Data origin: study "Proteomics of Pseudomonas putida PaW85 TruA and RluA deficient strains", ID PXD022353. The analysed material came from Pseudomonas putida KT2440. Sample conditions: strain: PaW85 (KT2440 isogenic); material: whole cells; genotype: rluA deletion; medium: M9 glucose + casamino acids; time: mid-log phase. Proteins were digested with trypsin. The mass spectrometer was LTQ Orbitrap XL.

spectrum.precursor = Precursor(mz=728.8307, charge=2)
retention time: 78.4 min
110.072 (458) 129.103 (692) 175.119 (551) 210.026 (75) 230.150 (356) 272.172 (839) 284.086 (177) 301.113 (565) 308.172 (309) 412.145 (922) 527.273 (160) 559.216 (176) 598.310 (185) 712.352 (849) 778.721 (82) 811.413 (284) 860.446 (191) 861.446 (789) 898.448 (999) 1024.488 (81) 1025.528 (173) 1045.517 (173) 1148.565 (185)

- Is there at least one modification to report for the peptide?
  Yes, namely cyclisation to pyroglutamate on the N-terminus.

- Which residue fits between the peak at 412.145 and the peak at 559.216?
  The separation is 147.071, consistent with phenylalanine (F) at residue mass 147.068.

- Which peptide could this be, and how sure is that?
  (-17.03)-QGDQFSVNANTHR, probability 99%

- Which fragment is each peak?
  110.072 → H immonium
175.119 → y1
284.086 → b3
301.113 → internal GDQ
412.145 → b4
527.273 → y4
559.216 → b5
598.310 → y5
712.352 → y6
811.413 → y7
898.448 → y8
1045.517 → y9

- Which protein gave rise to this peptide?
  Flagellar hook-associated protein FlgL (flgL, Q88ES3), residues 390 to 402.

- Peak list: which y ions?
  y1, y4, y5, y6, y7, y8 and y9.

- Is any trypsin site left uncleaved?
  Count: 0.

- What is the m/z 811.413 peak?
  m/z 811.413 corresponds to y7, i.e. the last 7 residues (VNANTHR), charge 1+.